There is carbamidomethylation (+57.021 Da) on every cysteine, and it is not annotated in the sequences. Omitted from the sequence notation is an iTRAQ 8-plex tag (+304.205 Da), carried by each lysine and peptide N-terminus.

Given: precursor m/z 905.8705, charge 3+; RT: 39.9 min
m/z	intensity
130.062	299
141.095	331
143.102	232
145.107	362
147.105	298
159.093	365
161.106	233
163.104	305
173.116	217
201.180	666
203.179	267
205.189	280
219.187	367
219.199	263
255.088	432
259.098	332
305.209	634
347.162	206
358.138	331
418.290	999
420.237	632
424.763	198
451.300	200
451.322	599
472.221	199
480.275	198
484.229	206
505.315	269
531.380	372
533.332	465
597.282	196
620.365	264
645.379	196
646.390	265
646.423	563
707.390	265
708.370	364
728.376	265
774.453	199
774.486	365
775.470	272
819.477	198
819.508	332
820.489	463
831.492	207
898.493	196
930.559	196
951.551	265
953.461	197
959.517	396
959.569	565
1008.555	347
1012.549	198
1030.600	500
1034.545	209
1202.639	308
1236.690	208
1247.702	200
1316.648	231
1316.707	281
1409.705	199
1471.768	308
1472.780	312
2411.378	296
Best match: DLSSMLTLAVEKPEAAK
Est. probability: 90%
Theoretical neutral mass: 2714.5656 Da
Error: +8.8 ppm
Matched intensity: 15%
Bond coverage: 7 of 16
Measured neutral mass: 2714.590 Da
Residues the ladder does not order: M5-A9, V10-K12, P13-A16
Ions assigned:
451.32 y1
819.48 y5
420.24 b1
533.33 b2
620.37 b3
707.39 b4
1236.69 b9
930.56 y12-18^2
1034.55 b7-18

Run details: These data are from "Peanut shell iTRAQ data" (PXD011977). Sample from Arachis hypogaea. Conditions of this sample: run type: fraction series; material: shell; extract: high-pH reversed-phase peptide fraction; itraq channels: mixed treatment conditions. For digestion, trypsin was used. The instrument was TripleTOF 5600.